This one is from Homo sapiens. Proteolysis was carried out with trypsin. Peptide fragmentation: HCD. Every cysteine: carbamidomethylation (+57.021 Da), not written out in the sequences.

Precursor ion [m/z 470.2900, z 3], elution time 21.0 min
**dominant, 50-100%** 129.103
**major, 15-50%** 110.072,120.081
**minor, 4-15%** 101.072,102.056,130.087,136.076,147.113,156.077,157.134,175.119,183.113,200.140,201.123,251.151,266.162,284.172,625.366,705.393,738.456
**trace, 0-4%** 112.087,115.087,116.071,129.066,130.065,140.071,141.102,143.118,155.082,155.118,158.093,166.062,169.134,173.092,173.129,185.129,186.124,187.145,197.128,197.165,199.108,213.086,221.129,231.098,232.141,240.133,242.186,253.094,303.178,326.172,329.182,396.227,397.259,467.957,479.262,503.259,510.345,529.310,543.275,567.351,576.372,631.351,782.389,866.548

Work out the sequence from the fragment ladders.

Neutral precursor mass: 1407.848 Da, from m/z 470.2900 at charge 3+.

y ladder as read from the C-terminus, with water plus a proton (19.018) as the base:
y1 147.113: +128.095 = K
y2 284.172: +137.059 = H
y3 397.259: +113.087 = L/I
y4 510.345: +113.086 = L/I
y5 625.366: +115.021 = D
y6 738.456: +113.090 = L/I
y7 866.548: +128.092 = K
Gap between the last y ion and the whole peptide (MH+): 542.31 = a gap that this step does not resolve

From a start of one proton (1.007), the b ions read from the N-terminal end:
b2 200.140: +199.133 = perhaps A + K (order unknown)
b3 329.182: +129.042 = E

Between the cleavages of b 329.182 and y 866.548, by the precursor mass: 214.13 = perhaps L/I + T (order unknown)

Together the steps give [199.133 Da]E[214.13 Da]KLDLLHK, with each open stretch written as its mass. Read L as L or I.

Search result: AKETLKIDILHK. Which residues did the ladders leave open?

Gap 199.133 -> AK (199.132)
Gap 214.13 -> TL (214.132)
Peptide mass: 1407.845 Da (calculated).

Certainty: 99%
What each peak is:
102.056,imm. E
110.072,imm. H
129.103,y1-H2O
130.087,y1-NH3
147.113,y1
183.113,b2-NH3
200.140,b2
266.162,y2-H2O
284.172,y2
329.182,b3
397.259,y3
479.262,internal DILH
510.345,y4
625.366,y5
738.456,y6
866.548,y7